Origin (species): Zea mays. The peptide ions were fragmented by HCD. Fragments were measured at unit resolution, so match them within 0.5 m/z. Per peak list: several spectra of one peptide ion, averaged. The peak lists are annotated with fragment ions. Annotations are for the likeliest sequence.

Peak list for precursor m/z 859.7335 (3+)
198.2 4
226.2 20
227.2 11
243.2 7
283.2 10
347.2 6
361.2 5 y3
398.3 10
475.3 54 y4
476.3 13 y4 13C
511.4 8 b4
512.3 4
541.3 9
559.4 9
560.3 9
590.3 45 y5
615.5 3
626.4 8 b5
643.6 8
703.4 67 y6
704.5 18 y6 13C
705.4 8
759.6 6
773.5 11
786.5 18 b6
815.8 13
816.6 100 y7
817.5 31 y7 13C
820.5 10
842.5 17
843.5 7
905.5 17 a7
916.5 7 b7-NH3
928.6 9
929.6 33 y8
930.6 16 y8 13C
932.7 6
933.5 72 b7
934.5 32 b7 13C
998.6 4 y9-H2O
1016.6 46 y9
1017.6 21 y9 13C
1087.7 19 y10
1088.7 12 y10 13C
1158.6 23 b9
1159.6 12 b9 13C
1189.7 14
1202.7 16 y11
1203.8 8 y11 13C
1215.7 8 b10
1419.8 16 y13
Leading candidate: LLFHDC(cam)FPQGC(cam)DASILLDNGER [confident, 99%]
Mods: carbamidomethylation on C6 and carbamidomethylation on C11 | Molecular formula: C111H169N31O36S2 | Monoisotopic mass: 2576.1788 Da | Share of listed intensity explained: 78% | Bonds covered: 15 of 21 | Residues whose order the peaks leave open: L1-H4, P8-Q9, G20-R22